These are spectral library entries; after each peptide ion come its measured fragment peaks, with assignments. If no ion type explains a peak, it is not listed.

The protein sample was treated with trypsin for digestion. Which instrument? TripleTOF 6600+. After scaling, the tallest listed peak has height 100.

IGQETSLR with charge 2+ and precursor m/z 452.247
171.115	10	b2
201.122	6	internal SL
299.173	15	b3
358.187	9	y6-H2O++
367.200	4	y6++
375.229	12	y3
443.731	14	prec-NH3++
476.282	18	y4
605.321	33	y5
716.362	9	y6-NH3
733.373	10	y6
773.377	20	y7-NH3
790.404	100	y7
P(correct): 99%

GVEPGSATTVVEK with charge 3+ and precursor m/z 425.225
129.102	80	a2
157.096	100	b2
375.221	60	y3
474.298	100	y4
509.238	60	b6-H2O
575.335	100	y5
834.467	17	y8
891.464	40	y9
980.513	17	b11-H2O
P(correct): 99%

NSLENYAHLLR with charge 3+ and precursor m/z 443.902
136.074	7	imm. Y
174.088	39	a2
184.068	6	b2-H2O
202.080	28	b2
244.095	6	internal EN
297.156	6	b3-H2O
305.196	6	y5++
315.165	6	b3
401.293	8	y3
405.891	7	y10+++
438.231	4	prec-NH3+++
538.348	29	y4
609.387	29	y5
704.281	3	b6-NH3
772.460	15	y6
886.490	49	y7
912.380	3	b8-NH3
997.526	48	y8-H2O
1015.534	67	y8
1128.614	100	y9
1197.647	6	y10-H2O
1215.655	44	y10
P(correct): 99%

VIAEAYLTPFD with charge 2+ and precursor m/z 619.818
120.083	7	imm. F
134.046	3	y1
185.164	21	a2
186.170	1	a2 isotope
213.159	14	b2
245.129	16	internal PF
281.115	16	y2
284.200	3	b3
364.150	3	internal EAY
378.166	100	y3
413.235	5	b4
456.283	4	a5
479.215	17	y4
484.279	9	b5
647.341	20	b6
760.421	8	b7
808.388	3	y7-H2O
843.465	28	b8-H2O
861.469	22	b8
958.539	2	b9
1008.457	4	y9-H2O
1026.496	4	y9
P(correct): 99%

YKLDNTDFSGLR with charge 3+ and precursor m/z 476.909
120.080	47	imm. F
136.075	16	imm. Y
175.119	7	y1
217.080	6	internal TD
288.202	6	y2
292.164	10	b2
345.225	50	y3
359.672	6	b6-NH3++
405.246	6	b3
416.690	7	b7-H2O++
417.191	11	b7-NH3++
425.703	28	b7++
432.257	77	y4
470.905	7	prec-H2O+++
520.272	7	b4
561.315	7	y5-H2O
579.322	100	y5
634.325	21	b5
676.348	7	y6-H2O
694.356	39	y6
735.371	44	b6
795.388	3	y7
833.368	20	b7-NH3
850.391	60	b7
997.457	6	b8
P(correct): 98%